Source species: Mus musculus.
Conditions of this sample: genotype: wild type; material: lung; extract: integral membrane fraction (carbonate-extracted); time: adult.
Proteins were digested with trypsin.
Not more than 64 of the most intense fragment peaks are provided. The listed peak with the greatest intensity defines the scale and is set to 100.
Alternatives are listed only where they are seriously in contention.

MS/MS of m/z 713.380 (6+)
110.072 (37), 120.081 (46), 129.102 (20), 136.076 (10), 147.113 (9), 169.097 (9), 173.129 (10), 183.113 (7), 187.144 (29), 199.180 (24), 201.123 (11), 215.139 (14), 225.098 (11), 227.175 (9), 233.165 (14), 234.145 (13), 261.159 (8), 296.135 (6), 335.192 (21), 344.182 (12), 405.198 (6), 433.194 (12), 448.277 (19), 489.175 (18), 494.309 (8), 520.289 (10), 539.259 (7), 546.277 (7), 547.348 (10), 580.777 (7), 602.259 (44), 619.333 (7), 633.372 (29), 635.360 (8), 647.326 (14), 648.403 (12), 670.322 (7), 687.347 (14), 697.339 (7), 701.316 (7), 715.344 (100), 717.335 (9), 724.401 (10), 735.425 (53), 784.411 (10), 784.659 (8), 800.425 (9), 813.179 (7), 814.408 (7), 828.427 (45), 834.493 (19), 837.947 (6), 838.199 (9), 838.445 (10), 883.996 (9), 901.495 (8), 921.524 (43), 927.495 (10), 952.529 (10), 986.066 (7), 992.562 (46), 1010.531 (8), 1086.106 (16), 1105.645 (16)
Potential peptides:
1. LLSHC[Trioxidation]LLVTLASHHPADFTPAVHASLDKFLASVSTVLTSK 45%
2. LLSHC[Trioxidation]LLVTLASHHPADFTPAVHASLDKFIASVSTVLTSK 45%
Peak identities, taking the likeliest candidate: y1 = 147.113; y2 = 234.145; y3 = 335.192; y4 = 448.277; y5 = 547.348; y7 = 735.425; y8 = 834.493; y9 = 921.524; y10 = 992.562; y11 = 1105.645; y17++ = 883.996; y18++ = 952.529; y18+++ = 635.360; y21++ = 1086.106; y21+++ = 724.401; b2 = 227.175; b5 = 602.259; b6 = 715.344; b7 = 828.427; b8 = 927.495; y1-H2O = 129.102; b6-H2O = 697.339; b9-H2O = 1010.531; a2 = 199.180; a6 = 687.347; int PA = 169.097; int LS-CO = 173.129; int LS-H2O = 183.113; int TL-CO = 187.144; int LS = 201.123; int TL = 215.139; int SH = 225.098; int FL-CO = 233.165; int FL = 261.159; int ASH = 296.135; int ASHH = 433.194; int LSHC[Trioxidation] = 489.175; imm. H = 110.072; imm. F = 120.081